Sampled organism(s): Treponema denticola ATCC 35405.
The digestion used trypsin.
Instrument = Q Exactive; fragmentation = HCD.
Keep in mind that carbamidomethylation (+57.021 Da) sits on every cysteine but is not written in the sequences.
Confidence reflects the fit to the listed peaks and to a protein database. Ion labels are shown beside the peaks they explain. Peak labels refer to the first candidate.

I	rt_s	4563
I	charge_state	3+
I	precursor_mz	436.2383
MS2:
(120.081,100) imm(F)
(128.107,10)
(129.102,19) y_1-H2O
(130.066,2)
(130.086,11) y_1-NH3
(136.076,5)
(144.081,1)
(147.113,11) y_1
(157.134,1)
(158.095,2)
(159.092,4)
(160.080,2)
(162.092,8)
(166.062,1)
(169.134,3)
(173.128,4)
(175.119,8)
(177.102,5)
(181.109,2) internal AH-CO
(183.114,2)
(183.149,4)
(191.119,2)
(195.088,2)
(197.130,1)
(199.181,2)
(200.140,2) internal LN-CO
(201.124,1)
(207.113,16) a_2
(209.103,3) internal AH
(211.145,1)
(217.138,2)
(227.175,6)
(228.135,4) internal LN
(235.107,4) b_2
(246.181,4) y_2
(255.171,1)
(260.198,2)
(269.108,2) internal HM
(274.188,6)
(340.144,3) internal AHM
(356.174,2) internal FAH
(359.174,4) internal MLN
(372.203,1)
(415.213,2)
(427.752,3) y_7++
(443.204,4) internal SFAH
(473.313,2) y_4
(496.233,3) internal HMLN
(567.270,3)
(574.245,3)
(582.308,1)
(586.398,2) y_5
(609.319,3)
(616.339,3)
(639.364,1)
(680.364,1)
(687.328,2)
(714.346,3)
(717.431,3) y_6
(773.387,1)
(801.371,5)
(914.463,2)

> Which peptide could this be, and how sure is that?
{"FSFAHMLNIVK": "99%"}

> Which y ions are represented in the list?
y1, y2, y4, y5, y6 and y7.

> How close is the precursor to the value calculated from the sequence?
Error in ppm: +2.1 (calculated m/z 436.2374).